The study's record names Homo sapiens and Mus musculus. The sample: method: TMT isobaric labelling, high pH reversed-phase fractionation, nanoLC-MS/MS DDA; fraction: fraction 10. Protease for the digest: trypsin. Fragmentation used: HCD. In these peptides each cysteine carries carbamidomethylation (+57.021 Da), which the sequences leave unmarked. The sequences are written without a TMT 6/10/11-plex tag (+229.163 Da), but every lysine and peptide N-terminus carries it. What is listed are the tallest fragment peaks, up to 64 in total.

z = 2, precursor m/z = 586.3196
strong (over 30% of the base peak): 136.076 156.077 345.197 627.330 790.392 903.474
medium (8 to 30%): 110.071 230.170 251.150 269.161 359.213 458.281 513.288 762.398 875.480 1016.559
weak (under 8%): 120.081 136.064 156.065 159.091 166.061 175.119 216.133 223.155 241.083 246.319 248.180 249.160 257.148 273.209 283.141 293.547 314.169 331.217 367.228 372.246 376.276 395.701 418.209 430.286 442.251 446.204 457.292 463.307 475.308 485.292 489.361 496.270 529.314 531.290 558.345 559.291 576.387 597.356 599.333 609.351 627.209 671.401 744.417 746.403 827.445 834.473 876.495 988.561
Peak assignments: 156.077 [y1 +H] | 269.161 [y2 +L] | 827.445 [y7] | 345.197 [b1 +D] | 442.251 [b2 +P] | 513.288 [b3 +A] | 627.330 [b4 +N] | 790.392 [b5 +Y] | 903.474 [b6 +I] | 1016.559 [b7 +L] | 251.150 [y2-H2O] | 485.292 [a3] | 599.333 [a4] | 762.398 [a5] | 875.480 [a6] | 988.561 [a7] | 283.141 [int PAN] | 446.204 [int PANY] | 559.291 [int PANYI] | 110.071 [immonium H] | 136.076 [immonium Y] | 230.170 [tag ion]
Top candidate: DPANYILH (prob. 99%)
PTMs: only the fixed ones; Theoretical neutral mass: 1170.6236 Da; Intensity explained: 79%; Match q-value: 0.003; Observed mass: 1170.625 Da; Peptide ends: one end was not made by the enzyme